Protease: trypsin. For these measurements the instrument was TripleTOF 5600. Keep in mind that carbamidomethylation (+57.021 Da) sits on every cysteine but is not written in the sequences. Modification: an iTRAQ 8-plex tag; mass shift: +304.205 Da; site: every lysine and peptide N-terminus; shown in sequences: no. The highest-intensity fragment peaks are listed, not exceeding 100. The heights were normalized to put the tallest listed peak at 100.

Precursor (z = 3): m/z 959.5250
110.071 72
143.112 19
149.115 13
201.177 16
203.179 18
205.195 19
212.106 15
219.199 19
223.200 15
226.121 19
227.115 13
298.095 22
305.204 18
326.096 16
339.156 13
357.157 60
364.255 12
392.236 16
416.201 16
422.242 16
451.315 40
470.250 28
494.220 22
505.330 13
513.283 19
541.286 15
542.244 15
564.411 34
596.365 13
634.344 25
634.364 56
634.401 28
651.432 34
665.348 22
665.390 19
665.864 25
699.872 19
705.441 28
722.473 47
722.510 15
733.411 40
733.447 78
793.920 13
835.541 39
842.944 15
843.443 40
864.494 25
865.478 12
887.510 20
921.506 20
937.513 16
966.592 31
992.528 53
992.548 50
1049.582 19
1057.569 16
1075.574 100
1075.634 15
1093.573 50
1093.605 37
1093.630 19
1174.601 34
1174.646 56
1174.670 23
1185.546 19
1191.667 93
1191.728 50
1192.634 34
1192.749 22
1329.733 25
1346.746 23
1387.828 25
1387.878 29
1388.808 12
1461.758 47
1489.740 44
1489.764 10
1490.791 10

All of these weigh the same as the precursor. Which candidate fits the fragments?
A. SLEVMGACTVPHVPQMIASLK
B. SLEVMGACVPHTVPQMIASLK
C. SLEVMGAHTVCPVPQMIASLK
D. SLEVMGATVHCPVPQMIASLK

D

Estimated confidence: very high, 99%
Identified fragments: 110.071 imm. H; 226.121 PQ internal; 357.157 CPV internal; 364.255 a1; 422.242 PVPQ internal; 451.315 y1; 494.220 VHCP internal; 505.330 b2; 564.411 y2; 596.365 y8²⁺; 634.364 b3; 634.401 y3-NH3; 651.432 y3; 665.348 b10²⁺; 705.441 y4-NH3; 722.473 y4; 733.447 b4; 835.541 y5; 843.443 b13²⁺; 864.494 b5; 921.506 b6; 966.592 y6; 992.548 b7; 1075.574 b8-H2O; 1093.573 b8; 1174.646 b9-H2O; 1174.670 y8-NH3; 1191.728 y8; 1192.634 b9; 1329.733 b10; 1387.828 y10; 1461.758 a11; 1489.740 b11